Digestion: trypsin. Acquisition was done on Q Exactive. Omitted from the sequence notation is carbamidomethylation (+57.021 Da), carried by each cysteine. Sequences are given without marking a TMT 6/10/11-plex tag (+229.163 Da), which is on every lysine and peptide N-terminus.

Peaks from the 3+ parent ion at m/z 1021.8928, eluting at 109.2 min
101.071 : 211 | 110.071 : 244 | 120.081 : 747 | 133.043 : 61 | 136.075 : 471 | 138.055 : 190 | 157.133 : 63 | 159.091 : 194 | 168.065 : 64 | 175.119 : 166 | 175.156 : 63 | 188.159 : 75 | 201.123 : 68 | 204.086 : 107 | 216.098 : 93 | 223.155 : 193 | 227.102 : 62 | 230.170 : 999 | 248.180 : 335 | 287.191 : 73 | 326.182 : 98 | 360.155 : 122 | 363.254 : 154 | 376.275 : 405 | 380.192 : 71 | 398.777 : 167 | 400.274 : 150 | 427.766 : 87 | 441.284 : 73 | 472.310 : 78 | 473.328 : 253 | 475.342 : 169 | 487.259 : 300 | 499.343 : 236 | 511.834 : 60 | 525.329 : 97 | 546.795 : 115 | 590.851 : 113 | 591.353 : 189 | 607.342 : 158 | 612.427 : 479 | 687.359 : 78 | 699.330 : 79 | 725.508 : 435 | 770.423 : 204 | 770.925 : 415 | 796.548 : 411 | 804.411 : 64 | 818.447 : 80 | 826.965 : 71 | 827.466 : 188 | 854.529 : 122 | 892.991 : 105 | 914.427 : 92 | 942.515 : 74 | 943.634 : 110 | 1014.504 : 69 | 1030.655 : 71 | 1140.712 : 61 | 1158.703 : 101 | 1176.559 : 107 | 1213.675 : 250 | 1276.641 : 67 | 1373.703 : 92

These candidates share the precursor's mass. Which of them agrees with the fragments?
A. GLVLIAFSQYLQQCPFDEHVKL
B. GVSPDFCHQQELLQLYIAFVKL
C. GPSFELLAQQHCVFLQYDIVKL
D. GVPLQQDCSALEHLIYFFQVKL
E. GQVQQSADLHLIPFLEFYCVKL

A.

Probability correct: 0.99
Identified fragments:
- intact tag, 230.170
- immonium F, 120.081
- b_4, 612.427
- immonium Y, 136.075
- b_5, 725.508
- b_6, 796.548
- y_8, 1213.675
- immonium H, 110.071
- b_3, 499.343
- immonium Q, 101.071
- y_8^2, 607.342
- b_2, 400.274
- internal PFD, 360.155
- y_5, 854.529
- b_9, 1158.703
- y_9, 1373.703
- y_5^2, 427.766
- y_9^2, 687.359
- b_1, 287.191
- b_8, 1030.655
- immonium C(cam), 133.043